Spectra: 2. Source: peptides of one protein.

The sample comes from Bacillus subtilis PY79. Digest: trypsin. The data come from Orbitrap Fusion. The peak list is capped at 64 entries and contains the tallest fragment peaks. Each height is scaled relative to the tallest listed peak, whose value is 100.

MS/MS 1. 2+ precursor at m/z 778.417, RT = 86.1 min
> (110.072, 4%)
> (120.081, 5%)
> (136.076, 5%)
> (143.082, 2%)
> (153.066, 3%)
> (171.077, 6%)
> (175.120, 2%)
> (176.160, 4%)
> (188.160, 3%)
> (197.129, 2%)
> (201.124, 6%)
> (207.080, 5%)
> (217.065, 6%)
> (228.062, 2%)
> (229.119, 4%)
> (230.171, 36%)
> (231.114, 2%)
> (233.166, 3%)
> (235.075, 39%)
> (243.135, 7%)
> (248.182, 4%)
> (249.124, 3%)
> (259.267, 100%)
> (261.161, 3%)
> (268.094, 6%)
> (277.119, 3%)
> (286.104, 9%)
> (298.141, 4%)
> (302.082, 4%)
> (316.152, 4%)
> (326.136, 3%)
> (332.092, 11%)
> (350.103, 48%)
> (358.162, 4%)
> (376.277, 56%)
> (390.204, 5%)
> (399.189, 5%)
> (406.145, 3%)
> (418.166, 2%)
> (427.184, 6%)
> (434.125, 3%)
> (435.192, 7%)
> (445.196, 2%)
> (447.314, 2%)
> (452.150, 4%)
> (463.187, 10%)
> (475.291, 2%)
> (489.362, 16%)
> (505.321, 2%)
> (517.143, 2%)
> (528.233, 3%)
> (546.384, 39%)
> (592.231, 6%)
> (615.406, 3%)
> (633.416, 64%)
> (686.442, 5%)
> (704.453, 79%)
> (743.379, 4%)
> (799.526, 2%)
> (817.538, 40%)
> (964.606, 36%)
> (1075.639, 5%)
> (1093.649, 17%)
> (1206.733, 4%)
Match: M[Oxidation]SDLEFLASGLK[TMT6plex] - 99%
Interpreted peaks: 120.08: F immonium, 171.08: b2-CH4SO, 201.12: int. DL-CO, 207.08: a2, 217.07: b2-H2O, 229.12: int. DL, 230.17: cleaved tag, 233.17: int. FL-CO, 235.08: b2, 243.14: int. LE, 249.12: int. EF-CO, 261.16: int. FL, 277.12: int. EF, 286.10: b3-CH4SO, 298.14: int. SDL-H2O, 316.15: int. SDL, 332.09: b3-H2O, 350.10: b3, 358.16: int. DLE, 376.28: y1, 390.20: int. LEF, 399.19: b4-CH4SO, 435.19: a4, 445.20: int. SDLE, 463.19: b4, 489.36: y2, 528.23: b5-CH4SO, 546.38: y3, 592.23: b5, 615.41: y4-H2O, 633.42: y4, 686.44: y5-H2O, 704.45: y5, 799.53: y6-H2O, 817.54: y6, 964.61: y7, 1075.64: y8-H2O, 1093.65: y8, 1206.73: y9

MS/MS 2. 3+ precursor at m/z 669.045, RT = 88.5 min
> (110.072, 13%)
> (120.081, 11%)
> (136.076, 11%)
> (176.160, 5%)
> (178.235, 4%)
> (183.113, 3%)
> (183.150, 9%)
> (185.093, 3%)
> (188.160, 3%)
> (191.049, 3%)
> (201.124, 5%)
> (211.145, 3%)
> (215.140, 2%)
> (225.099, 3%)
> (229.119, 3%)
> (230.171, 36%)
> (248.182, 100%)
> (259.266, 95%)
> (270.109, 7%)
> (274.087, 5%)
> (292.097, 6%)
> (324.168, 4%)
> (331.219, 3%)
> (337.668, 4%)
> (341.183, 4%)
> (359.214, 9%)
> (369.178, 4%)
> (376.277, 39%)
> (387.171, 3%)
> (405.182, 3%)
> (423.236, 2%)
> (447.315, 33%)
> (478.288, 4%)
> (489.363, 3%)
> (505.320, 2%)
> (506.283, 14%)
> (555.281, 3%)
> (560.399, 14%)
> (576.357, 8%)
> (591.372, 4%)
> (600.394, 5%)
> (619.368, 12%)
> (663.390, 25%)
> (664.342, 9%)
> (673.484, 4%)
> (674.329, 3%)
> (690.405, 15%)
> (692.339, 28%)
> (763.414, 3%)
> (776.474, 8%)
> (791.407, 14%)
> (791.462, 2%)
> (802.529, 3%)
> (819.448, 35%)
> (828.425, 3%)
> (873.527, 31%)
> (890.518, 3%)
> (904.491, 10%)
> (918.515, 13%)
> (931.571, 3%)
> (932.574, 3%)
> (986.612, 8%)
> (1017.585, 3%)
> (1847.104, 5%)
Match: IDPGDVVSHVLPLSEAK[TMT6plex] - 99%
Interpreted peaks: 110.07: H immonium, 201.12: a2, 229.12: b2, 230.17: cleaved tag, 270.11: int. DPG, 324.17: int. VSH, 369.18: int. PGDV, 376.28: y1, 423.24: int. VVSH, 447.32: y2, 555.28: int. PGDVVS, 576.36: y3, 663.39: y4, 776.47: y5, 873.53: y6, 986.61: y7

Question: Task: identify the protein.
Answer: Uncharacterized zinc-type alcohol dehydrogenase-like protein AdhB (adhB, O06012).

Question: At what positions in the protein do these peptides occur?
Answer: MSDLEFLASGLK (261-272), IDPGDVVSHVLPLSEAK (342-358).

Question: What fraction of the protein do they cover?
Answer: The peptides include 29 of the 378 residues of the protein (8%).